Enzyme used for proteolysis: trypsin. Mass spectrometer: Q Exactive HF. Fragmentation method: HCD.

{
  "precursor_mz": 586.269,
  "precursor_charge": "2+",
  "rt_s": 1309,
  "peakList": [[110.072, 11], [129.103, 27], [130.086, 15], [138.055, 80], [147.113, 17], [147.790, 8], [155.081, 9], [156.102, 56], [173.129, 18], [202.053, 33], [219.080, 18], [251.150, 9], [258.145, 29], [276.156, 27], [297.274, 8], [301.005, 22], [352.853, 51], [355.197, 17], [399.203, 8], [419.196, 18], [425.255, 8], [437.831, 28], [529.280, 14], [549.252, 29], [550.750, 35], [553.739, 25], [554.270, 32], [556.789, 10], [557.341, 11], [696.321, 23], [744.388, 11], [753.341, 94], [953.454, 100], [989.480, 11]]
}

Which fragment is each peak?
147.113 [y1 +K], 276.156 [y2 +E], 549.252 [y5 +GTD], 696.321 [y6 +F], 753.341 [y7 +G], 953.454 [y8 +K[+72.0211]], 550.750 [y9++ +M[+15.9949]], 219.080 [b2 +AM[+15.9949]], 419.196 [b3 +K[+72.0211]], 129.103 [y1-H2O], 130.086 [y1-NH3], 258.145 [y2-H2O], 155.081 [b2-CH4SO], 355.197 [b3-CH4SO], 554.270 [p-CH4SO++]

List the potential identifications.
AM[+15.9949]K[+72.0211]GFGTDEK, 0.90

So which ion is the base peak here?
The peak at m/z 953.454 is the ion y8, which here means the last 8 residues (KGFGTDEK), charge 1+.

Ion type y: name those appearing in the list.
y1, y2, y5, y6, y7, y8 and y9.

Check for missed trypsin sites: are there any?
Zero missed sites.

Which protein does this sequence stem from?
Annexin (LOC113216562, A0A9C6WVB8, Frankliniella occidentalis), residues 32 to 41; number of other genes with the same peptide: 4.